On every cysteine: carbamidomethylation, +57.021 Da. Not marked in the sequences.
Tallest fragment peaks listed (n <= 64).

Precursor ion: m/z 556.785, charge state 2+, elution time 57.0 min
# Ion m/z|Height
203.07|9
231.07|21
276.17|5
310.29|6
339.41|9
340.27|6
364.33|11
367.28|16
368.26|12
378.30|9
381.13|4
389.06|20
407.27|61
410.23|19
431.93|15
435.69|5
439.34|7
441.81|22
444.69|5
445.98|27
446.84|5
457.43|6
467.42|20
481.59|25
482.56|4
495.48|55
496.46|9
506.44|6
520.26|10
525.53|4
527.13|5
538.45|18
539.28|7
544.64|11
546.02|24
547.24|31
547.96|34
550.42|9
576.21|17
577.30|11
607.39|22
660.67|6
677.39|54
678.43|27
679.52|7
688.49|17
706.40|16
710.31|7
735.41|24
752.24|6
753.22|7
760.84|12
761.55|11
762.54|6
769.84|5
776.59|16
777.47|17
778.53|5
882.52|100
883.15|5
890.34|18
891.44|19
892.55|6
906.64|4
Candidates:
#1 TEFQSIPYK (99%)
Modifications: none
Molecular formula: C52H77N11O16
Matched intensity: 34%
Cleavages seen: 6 of 8
Protein: Uncharacterized protein YjqA (yjqA, O34593)
Neutral mass: 1111.555 Da
Order taken from the database: T1-E2, Y8-K9
Marked peaks:
- a2, 203.07
- b2, 231.07
- y2, 310.29
- b3, 378.30
- y3, 407.27
- y7++, 441.81
- y4, 520.26
- precursor-H2O++, 547.96
- b5-NH3, 576.21
- y5, 607.39
- b6, 706.40
- y6, 735.41
- y7, 882.52

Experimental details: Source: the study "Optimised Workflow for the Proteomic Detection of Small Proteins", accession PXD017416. Source organism: Bacillus subtilis subsp. subtilis str. 168. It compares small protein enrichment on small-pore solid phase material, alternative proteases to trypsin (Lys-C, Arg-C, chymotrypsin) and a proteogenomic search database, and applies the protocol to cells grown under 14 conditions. Conditions of this sample: strain: 168 trp+; material: cells; extract: trypsin digest; method: LTQ Orbitrap Elite, CID. Protein cleavage by trypsin. Fragmentation used: CID. Fragment tolerance: 0.5 m/z.